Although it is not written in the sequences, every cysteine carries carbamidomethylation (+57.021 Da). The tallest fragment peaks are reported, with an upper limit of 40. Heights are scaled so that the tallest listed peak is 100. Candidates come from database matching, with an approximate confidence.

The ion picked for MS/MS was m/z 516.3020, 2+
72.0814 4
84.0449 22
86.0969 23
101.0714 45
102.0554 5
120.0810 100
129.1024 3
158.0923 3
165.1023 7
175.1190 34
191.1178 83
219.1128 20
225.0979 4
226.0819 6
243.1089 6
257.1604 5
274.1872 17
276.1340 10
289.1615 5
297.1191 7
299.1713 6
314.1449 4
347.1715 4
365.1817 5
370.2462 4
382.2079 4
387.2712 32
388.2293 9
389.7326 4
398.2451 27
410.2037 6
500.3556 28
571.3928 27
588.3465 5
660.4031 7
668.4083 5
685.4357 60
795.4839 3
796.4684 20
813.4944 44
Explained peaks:
  175.1190 y(1) +R
  274.1872 y(2) +V
  387.2712 y(3) +L
  500.3556 y(4) +L
  571.3928 y(5) +A
  685.4357 y(6) +N
  813.4944 y(7) +Q
  219.1128 b(2) +AF
  347.1715 b(3) +Q
  158.0923 y(1)-NH3
  257.1604 y(2)-NH3
  370.2462 y(3)-NH3
  668.4083 y(6)-NH3
  796.4684 y(7)-NH3
  191.1178 a(2)
  243.1089 int QN
  276.1340 int FQ
  299.1713 int NAL
  314.1449 int QNA
  72.0814 V immonium
  84.0449 Q-NH3 immonium
  86.0969 L/I immonium
  101.0714 Q immonium
  120.0810 F immonium
Candidate: AFQNALLVR
Probability correct: 0.99
Next best: none found
Modifications: none; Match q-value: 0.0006; Observed mass: 1030.589 Da; Specificity: one end was not made by the enzyme; Stretches of unproven order: A1-F2

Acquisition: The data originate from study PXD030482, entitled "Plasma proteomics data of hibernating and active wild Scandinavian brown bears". The biological material was derived from Ursus arctos arctos. Recorded for this sample: material: blood plasma (EDTA); extract: 50K MWCO filter permeate. Cleaved with trypsin. The spectra come from Q Exactive HF, and fragmentation was by HCD.